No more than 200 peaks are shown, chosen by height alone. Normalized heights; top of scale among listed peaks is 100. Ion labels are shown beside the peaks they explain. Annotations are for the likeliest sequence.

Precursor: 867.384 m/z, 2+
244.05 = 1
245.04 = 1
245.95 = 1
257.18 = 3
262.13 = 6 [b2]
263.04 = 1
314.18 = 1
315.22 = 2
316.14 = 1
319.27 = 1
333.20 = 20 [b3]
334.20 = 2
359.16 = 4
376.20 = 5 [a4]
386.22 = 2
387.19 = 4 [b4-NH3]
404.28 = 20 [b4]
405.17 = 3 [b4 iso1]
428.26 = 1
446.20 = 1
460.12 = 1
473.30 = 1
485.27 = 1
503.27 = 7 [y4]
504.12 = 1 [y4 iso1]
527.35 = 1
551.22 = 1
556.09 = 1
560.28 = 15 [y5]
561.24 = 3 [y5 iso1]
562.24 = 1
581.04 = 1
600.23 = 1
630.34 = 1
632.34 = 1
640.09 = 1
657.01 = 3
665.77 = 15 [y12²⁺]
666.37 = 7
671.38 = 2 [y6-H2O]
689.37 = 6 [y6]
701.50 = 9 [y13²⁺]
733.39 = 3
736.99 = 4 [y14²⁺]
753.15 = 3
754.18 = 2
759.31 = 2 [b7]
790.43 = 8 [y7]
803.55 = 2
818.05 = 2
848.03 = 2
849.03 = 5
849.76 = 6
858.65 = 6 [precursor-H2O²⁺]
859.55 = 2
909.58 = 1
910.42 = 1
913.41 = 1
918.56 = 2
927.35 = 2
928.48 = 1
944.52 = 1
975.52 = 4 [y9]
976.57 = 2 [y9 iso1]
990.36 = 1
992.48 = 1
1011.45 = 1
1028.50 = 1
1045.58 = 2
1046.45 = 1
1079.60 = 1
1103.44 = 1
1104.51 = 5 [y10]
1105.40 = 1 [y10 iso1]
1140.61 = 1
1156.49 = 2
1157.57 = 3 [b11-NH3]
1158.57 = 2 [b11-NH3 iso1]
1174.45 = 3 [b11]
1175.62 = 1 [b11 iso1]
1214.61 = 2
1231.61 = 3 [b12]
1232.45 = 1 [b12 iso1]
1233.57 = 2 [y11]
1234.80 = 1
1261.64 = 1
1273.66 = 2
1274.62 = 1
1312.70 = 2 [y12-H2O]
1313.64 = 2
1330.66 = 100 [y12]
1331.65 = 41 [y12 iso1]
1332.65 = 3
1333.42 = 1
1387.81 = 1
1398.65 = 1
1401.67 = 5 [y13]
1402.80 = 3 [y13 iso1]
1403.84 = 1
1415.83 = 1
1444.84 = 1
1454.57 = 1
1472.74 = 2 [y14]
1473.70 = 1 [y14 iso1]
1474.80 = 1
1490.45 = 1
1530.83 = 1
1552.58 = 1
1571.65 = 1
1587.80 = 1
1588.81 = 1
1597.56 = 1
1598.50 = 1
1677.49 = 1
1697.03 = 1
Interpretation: FNAAPEENATEGPSD[Carbamidomethyl]K
Confidence: likely, 75%
Observed mass: 1732.753 Da

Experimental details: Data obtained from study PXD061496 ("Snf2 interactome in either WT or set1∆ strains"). The material is from Saccharomyces cerevisiae. Conditions of this sample: material: Snf2-GFP affinity purification; extract: GFP nanobody pull-down, in-gel trypsin digest. Cleaved with trypsin. The instrument in this experiment was Orbitrap Fusion. Fragments were measured at unit resolution, so match them within 0.5 m/z.